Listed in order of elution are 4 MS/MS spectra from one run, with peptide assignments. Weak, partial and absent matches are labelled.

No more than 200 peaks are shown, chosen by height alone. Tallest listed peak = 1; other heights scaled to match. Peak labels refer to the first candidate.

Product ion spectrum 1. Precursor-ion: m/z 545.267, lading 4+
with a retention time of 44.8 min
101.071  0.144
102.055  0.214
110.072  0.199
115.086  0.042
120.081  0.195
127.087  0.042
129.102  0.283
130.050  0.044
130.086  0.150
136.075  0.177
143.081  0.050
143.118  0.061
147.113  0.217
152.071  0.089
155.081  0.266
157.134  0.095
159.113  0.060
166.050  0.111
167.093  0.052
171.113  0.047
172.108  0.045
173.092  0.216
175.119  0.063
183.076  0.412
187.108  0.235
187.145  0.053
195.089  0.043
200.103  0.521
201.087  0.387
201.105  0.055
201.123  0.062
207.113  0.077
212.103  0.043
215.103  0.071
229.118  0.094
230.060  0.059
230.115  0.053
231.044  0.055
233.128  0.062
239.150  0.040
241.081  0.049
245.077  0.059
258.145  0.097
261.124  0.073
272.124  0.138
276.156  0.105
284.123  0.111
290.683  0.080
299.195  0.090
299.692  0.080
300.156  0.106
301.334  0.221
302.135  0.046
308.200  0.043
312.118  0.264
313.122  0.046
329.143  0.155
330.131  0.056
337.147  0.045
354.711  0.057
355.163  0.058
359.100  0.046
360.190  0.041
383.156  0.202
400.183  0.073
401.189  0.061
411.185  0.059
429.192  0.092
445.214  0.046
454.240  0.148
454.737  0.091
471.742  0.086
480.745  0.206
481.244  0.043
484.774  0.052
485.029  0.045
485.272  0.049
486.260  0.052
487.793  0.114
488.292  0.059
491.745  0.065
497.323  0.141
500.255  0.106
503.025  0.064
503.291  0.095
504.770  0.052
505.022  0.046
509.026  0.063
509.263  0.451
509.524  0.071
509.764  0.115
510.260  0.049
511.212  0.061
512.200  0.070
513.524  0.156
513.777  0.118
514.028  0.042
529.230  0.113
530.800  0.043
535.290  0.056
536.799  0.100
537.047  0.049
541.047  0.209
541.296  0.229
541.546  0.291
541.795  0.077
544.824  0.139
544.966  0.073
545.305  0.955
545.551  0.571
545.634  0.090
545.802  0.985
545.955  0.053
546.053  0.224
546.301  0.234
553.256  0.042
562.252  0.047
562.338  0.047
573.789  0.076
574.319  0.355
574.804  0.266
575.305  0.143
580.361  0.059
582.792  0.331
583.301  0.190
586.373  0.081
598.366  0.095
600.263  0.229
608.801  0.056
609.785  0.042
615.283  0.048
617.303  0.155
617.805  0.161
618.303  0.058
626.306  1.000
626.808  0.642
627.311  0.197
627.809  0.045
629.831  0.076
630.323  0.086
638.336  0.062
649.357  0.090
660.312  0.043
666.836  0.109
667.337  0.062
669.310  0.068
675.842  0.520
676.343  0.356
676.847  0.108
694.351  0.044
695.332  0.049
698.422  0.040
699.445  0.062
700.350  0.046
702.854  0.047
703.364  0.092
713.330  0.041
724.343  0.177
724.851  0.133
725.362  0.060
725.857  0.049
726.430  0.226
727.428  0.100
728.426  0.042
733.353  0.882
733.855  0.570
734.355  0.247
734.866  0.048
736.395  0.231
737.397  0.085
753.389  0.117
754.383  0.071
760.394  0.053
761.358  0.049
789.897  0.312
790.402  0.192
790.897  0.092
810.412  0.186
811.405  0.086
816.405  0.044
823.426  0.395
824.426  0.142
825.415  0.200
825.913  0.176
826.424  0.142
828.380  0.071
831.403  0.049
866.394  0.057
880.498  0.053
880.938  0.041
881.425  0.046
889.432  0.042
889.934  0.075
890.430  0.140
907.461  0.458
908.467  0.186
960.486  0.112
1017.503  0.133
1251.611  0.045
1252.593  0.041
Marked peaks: 101.07 = Q immonium | 102.06 = E immonium | 110.07 = H immonium | 120.08 = F immonium | 129.10 = y1-H2O | 130.09 = y1-NH3 | 147.11 = y1 | 159.11 = VS-CO internal | 167.09 = GH-CO internal | 172.11 = a2 | 173.09 = EA-CO internal | 183.08 = b2-NH3 | 187.11 = VS internal | 195.09 = GH internal | 200.10 = b2 | 201.09 = EA internal | 201.11 = b2 isotope | 201.12 = LD-CO internal | 215.10 = DV internal | 229.12 = LD internal | 272.12 = AEA internal | 284.12 = DVS-H2O internal | 300.16 = ALD internal | 302.14 = DVS internal | 312.12 = b3-NH3 | 313.12 = b3-NH3 isotope | 329.14 = b3 | 330.13 = EAE internal | 360.19 = y7-NH3^2+ | 383.16 = b4-NH3 | 400.18 = b4 | 471.74 = y9-H2O^2+ | 480.75 = y9^2+ | 481.24 = y9^2+ isotope | 500.26 = y10-H2O^2+ | 509.26 = y10^2+ | 509.76 = y10^2+ isotope | 511.21 = b5-H2O | 512.20 = b5-NH3 | 529.23 = b5 | 573.79 = y11-H2O^2+ | 582.79 = y11^2+ | 600.26 = b6 | 617.30 = y18^3+ | 626.31 = y12^2+ | 626.81 = y12^2+ isotope | 627.31 = y12^2+ 2nd isotope | 627.81 = y12^2+ 3rd isotope | 649.36 = y6 | 660.31 = y19^3+ | 666.84 = y13-H2O^2+ | 667.34 = y13-H2O^2+ isotope | 669.31 = b13-H2O^2+ | 675.84 = y13^2+ | 676.34 = y13^2+ isotope | 676.85 = y13^2+ 2nd isotope | 695.33 = b7-H2O | 724.34 = y14-H2O^2+ | 724.85 = y14-H2O^2+ isotope | 733.35 = y14^2+ | 733.86 = y14^2+ isotope | 734.36 = y14^2+ 2nd isotope | 736.40 = y7 | 737.40 = y7 isotope | 789.90 = y15^2+ | 790.40 = y15^2+ isotope | 790.90 = y15^2+ 2nd isotope | 816.41 = y16-H2O^2+ | 823.43 = y8 | 824.43 = y8 isotope | 825.42 = y16^2+ | 825.91 = y16^2+ isotope | 828.38 = b8 | 880.94 = y17-H2O^2+ | 881.43 = y17-NH3^2+ | 889.93 = y17^2+ | 890.43 = y17^2+ isotope | 960.49 = y9 | 1017.50 = y10 | 1251.61 = y12
Best match: AQEAEALDVSFGHSSSSARTK - confident, 99%
Chemical formula: C90H144N28O35
Monoisotopic mass: 2177.0349 Da
Measured neutral mass: 2177.039 Da

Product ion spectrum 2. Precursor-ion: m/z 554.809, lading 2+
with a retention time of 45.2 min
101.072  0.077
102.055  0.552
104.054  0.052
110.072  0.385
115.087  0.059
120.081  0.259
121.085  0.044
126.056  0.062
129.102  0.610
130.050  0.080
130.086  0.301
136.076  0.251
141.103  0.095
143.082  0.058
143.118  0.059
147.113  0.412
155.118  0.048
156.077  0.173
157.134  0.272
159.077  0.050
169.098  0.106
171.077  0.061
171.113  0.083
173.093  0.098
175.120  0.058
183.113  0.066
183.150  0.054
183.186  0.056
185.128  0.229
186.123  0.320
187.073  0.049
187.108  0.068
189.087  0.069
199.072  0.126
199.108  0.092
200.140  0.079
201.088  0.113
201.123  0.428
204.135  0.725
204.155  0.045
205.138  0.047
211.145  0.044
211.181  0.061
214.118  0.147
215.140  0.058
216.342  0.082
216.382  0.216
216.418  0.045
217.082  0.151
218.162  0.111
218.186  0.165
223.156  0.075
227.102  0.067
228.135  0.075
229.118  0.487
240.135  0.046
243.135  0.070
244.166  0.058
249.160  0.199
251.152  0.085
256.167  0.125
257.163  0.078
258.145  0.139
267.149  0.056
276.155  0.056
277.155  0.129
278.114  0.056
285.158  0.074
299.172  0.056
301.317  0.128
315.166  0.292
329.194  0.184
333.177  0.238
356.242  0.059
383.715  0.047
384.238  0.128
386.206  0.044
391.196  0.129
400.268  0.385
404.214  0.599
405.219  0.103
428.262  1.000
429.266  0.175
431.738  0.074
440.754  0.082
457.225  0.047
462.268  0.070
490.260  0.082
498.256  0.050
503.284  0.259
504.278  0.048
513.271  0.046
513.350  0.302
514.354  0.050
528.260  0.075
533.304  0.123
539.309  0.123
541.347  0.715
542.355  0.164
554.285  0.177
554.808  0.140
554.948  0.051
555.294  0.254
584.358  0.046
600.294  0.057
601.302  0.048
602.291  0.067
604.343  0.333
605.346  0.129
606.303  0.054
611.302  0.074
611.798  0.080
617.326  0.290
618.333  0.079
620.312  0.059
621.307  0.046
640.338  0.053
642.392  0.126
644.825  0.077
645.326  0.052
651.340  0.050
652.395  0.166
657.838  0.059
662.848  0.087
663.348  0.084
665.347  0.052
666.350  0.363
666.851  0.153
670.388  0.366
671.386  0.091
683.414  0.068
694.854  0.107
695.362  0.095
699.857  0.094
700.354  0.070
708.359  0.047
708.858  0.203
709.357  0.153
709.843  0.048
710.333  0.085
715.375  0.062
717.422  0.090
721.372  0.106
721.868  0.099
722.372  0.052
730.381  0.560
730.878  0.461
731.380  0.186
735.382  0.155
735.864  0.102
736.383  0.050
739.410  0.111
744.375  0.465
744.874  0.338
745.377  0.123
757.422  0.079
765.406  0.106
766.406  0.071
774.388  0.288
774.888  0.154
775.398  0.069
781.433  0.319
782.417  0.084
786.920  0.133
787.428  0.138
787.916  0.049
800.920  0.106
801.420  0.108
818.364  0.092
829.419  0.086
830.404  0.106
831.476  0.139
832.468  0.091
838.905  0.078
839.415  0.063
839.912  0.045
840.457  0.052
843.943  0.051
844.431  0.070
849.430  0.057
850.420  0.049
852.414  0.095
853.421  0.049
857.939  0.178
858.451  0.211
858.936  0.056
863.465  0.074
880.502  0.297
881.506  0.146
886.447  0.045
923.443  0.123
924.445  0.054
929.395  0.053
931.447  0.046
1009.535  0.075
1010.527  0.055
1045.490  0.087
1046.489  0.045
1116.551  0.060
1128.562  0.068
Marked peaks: 102.06 = E immonium | 110.07 = H immonium | 156.08 = y1 | 201.12 = a2 | 229.12 = b2 | 251.15 = y2-H2O | 440.75 = y7^2+ | 457.23 = b4 | 539.31 = y4 | 554.81 = precursor^2+ | 652.40 = y5 | 666.35 = b6-H2O | 781.43 = y6 | 840.46 = b7 | 863.47 = y7-NH3 | 880.50 = y7 | 881.51 = y7 isotope | 1009.54 = y8
Best match: VEVEINRLH - fairly confident, 85%
Chemical formula: C48H81N15O15
Monoisotopic mass: 1107.6037 Da
Measured neutral mass: 1107.603 Da
Cleavage: one end was not made by the enzyme

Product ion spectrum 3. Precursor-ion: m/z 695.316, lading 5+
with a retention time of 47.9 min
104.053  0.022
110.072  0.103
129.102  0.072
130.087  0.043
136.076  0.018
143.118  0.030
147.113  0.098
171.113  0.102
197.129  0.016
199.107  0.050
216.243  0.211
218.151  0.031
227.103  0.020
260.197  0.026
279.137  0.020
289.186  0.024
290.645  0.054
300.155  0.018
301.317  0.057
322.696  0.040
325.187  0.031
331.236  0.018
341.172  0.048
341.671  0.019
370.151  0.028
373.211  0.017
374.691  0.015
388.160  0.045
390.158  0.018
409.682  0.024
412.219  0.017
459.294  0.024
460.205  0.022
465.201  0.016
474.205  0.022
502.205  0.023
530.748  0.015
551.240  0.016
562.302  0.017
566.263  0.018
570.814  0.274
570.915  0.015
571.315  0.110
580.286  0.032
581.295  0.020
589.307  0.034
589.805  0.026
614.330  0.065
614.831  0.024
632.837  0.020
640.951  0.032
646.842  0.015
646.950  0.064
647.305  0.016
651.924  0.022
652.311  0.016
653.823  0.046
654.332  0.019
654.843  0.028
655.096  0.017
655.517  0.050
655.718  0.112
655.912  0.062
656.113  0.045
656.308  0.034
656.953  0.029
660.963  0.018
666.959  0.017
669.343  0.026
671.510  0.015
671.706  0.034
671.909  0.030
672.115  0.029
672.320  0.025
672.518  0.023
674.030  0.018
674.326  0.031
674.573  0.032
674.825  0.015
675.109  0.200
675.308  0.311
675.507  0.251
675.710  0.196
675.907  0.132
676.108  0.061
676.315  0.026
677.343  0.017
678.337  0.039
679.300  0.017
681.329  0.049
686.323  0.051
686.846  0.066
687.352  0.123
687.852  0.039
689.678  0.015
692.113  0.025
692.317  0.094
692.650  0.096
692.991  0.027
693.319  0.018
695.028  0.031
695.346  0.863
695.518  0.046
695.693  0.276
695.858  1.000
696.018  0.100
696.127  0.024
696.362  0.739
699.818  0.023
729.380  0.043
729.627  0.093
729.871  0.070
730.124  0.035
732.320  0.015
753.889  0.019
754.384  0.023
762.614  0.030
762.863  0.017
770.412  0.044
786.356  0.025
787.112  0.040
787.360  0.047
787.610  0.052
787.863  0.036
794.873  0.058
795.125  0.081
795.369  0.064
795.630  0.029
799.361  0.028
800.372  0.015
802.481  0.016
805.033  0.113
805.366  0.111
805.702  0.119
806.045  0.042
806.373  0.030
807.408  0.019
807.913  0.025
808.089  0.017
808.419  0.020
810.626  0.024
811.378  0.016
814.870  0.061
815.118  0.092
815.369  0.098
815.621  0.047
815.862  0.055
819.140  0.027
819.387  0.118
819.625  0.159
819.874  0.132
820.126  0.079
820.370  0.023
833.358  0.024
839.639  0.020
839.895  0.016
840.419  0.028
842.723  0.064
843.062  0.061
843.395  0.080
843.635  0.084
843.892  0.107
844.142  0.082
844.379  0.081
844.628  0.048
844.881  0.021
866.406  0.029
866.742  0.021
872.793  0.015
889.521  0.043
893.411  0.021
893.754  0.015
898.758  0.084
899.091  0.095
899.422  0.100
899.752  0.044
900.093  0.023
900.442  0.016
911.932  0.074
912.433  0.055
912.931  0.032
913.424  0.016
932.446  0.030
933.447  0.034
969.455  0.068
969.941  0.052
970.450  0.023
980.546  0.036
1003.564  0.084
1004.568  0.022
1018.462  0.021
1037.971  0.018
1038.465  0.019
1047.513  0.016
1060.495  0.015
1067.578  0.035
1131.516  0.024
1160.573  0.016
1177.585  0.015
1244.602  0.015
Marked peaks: 104.05 = M immonium | 110.07 = H immonium | 129.10 = y1-H2O | 130.09 = y1-NH3 | 147.11 = y1 | 171.11 = a2 | 199.11 = b2 | 218.15 = y2 | 289.19 = y3 | 300.16 = a3 | 322.70 = y6^2+ | 341.17 = b7-H3PO4^2+ | 341.67 = b7-H3PO4^2+ isotope | 390.16 = b7^2+ | 465.20 = b9-H2O^2+ | 474.21 = b9^2+ | 530.75 = b10^2+ | 589.31 = y11^2+ | 589.81 = y11^2+ isotope | 653.82 = y12^2+ | 675.11 = y33^5+ | 675.31 = y33^5+ isotope | 675.51 = y33^5+ 2nd isotope | 675.71 = precursor-H3PO4^5+ | 675.91 = precursor-H3PO4^5+ isotope | 676.11 = precursor-H3PO4^5+ 2nd isotope | 676.32 = precursor-H3PO4^5+ 3rd isotope | 681.33 = b7-H3PO4 | 692.32 = y20^3+ | 692.65 = y20^3+ isotope | 699.82 = b14^2+ | 753.89 = y14^2+ | 805.03 = y24^3+ | 805.37 = y24^3+ isotope | 805.70 = y24^3+ 2nd isotope | 839.90 = y16^2+ | 842.72 = y25^3+ | 843.06 = y25^3+ isotope | 843.40 = y25^3+ 2nd isotope | 866.41 = y26^3+ | 866.74 = y26^3+ isotope | 898.76 = y27^3+ | 899.09 = y27^3+ isotope | 899.42 = y27^3+ 2nd isotope | 899.75 = y27^3+ 3rd isotope | 911.93 = y18^2+ | 912.43 = y18^2+ isotope | 912.93 = y18^2+ 2nd isotope | 969.46 = y19^2+ | 1037.97 = y20^2+ | 1038.47 = y20^2+ isotope | 1060.50 = b10 | 1160.57 = y11-NH3 | 1177.59 = y11
Best match: TPEGRAS(+79.97)PALGSGHHDGSGDSLEMSSLDRAQAAK - leaning, 65% or T(+79.97)PEGRASPALGSGHHDGSGDSLEMSSLDRAQAAK - doubtful, 15%
Measured neutral mass: 3471.544 Da

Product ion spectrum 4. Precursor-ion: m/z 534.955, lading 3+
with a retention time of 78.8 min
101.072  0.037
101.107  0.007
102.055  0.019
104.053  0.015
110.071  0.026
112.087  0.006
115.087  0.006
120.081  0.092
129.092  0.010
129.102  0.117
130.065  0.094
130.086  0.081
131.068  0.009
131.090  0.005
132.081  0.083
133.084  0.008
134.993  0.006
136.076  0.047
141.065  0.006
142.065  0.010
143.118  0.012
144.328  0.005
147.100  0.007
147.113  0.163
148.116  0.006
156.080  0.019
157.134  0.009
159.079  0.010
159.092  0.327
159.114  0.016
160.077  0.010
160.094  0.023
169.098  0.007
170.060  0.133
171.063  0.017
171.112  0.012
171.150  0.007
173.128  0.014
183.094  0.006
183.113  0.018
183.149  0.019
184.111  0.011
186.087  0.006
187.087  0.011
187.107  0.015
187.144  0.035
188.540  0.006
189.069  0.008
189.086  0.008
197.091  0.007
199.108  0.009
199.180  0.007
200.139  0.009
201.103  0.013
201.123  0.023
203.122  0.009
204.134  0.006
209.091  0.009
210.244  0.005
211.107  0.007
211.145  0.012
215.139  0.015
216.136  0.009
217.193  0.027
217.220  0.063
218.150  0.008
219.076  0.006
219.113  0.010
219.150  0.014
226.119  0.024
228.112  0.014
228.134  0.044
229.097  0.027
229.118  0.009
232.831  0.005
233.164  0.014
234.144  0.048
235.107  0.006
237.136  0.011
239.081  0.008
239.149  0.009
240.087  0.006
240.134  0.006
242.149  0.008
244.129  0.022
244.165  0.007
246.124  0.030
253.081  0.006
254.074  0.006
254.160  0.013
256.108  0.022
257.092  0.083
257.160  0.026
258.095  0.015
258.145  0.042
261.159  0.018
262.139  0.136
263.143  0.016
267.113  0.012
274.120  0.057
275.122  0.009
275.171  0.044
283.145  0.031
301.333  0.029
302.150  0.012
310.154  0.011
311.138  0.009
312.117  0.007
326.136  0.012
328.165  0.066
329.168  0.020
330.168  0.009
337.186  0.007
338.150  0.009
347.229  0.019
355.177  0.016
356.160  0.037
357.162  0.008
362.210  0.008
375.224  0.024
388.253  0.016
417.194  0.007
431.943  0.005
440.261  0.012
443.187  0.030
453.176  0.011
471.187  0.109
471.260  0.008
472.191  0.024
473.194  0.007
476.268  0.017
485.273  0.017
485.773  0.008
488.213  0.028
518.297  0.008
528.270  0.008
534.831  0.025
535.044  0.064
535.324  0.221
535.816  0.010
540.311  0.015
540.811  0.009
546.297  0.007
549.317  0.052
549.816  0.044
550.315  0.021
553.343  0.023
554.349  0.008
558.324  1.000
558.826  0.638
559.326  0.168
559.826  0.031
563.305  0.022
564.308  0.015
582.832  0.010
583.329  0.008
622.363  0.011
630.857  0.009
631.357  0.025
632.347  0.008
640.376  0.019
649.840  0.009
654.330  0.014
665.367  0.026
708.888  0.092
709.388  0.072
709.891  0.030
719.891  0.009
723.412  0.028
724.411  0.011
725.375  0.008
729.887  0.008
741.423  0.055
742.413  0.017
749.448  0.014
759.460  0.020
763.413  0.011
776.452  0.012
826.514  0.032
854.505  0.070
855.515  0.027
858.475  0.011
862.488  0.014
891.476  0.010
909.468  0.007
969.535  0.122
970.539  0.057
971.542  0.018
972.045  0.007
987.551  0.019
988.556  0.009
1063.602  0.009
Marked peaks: 101.11 = K immonium | 112.09 = R-NH3 immonium | 129.10 = y1-H2O | 130.09 = y1-NH3 | 131.09 = y1-NH3 isotope | 147.11 = y1 | 148.12 = y1 isotope | 159.09 = W immonium | 159.11 = SV-CO internal | 160.09 = W immonium isotope | 169.10 = SV-H2O internal | 173.13 = SI-CO internal | 183.11 = SI-H2O internal | 187.11 = SV internal | 187.14 = TL-CO internal | 189.09 = ST internal | 201.12 = SI internal | 215.14 = TL internal | 229.12 = LN(+0.98) internal | 244.13 = y2-H2O | 246.12 = a2 | 254.16 = PR internal | 256.11 = b2-H2O | 262.14 = y2 | 263.14 = y2 isotope | 274.12 = b2 | 275.12 = b2 isotope | 330.17 = TLN(+0.98) internal | 355.18 = b3-H2O | 375.22 = y3 | 417.19 = STLN(+0.98) internal | 440.26 = PRVS internal | 476.27 = y4 | 488.21 = b4 | 549.32 = y10-H2O^2+ | 549.82 = y10-H2O^2+ isotope | 550.32 = y10-H2O^2+ 2nd isotope | 553.34 = PRVSI internal | 554.35 = PRVSI internal isotope | 558.32 = y10^2+ | 558.83 = y10^2+ isotope | 559.33 = y10^2+ 2nd isotope | 559.83 = y10^2+ 3rd isotope | 563.31 = y5 | 564.31 = y5 isotope | 640.38 = PRVSIS internal | 665.37 = y12^2+ | 708.89 = y13^2+ | 709.39 = y13^2+ isotope | 709.89 = y13^2+ 2nd isotope | 763.41 = y7 | 862.49 = y8
Best match: WSVDPRVSISTLN(+0.98)K - confident, 99%
Chemical formula: C71H115N19O23
Monoisotopic mass: 1601.8413 Da
Measured neutral mass: 1601.843 Da

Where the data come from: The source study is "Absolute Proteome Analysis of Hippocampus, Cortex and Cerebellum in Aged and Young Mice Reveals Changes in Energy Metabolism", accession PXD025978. Source species: Mus musculus. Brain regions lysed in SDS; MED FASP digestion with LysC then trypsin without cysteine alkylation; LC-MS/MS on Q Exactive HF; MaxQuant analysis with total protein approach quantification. Conditions of this sample: strain: C57BL/10J; extract: SDS lysate, MED FASP LysC and trypsin digest. The digesting enzyme was trypsin. Acquisition details: instrument Q Exactive HF, fragmentation HCD.